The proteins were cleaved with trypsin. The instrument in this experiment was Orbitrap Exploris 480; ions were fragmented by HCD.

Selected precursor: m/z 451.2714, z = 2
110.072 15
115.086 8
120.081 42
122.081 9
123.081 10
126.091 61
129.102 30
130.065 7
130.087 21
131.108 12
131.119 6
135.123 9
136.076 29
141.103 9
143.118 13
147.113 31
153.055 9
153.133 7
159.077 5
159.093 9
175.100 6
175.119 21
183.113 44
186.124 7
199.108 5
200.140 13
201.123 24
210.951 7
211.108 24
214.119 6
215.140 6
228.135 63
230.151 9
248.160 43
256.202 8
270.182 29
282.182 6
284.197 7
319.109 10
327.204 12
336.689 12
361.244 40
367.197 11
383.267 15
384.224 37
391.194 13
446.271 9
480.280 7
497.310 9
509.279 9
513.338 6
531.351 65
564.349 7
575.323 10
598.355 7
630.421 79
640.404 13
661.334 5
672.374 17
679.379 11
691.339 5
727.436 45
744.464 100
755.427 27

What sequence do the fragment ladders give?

For the precursor at m/z 451.2714 in charge state 2+, the neutral mass is 900.528 Da.

Here is the y series, read from the C-terminus and starting from water plus a proton (19.018):
y1 147.113: +128.095 = K
y2 248.160: +101.047 = T
y3 361.244: +113.084 = L/I
MH+ minus the last y ion: 540.29 = a gap, left open

b series (read from the N-terminus; start 1.007, a proton):
b2 228.135: +227.128 = a gap that fits A + R, or L/I + N, or Q + V (order open)
b3 327.204: +99.069 = V
b 755.427: +428.223 = a gap, left open
What is left from the last b ion to MH+ less water: 128.10 = K

The complement of y 361.244 lies 214.09 from b 327.204: a gap that fits D + V (order open)

Together the steps give [gap 227.128]V[gap 214.09]LTK, with each open stretch written as its mass. Any L could be I.

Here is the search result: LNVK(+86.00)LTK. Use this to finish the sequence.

LN accounts for the 227.128 gap (calc. 227.127).
K(+86.00) accounts for the 214.09 gap (calc. 214.095).
Total: 900.528 Da calculated, 900.528 Da from the precursor.

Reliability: very likely
Marked peaks: 147.113 is y1, 248.160 is y2, 361.244 is y3, 228.135 is b2, 327.204 is b3, 755.427 is b6, 129.102 is y1-H2O, 130.087 is y1-NH3, 230.151 is y2-H2O, 211.108 is b2-NH3, 200.140 is a2, 727.436 is a6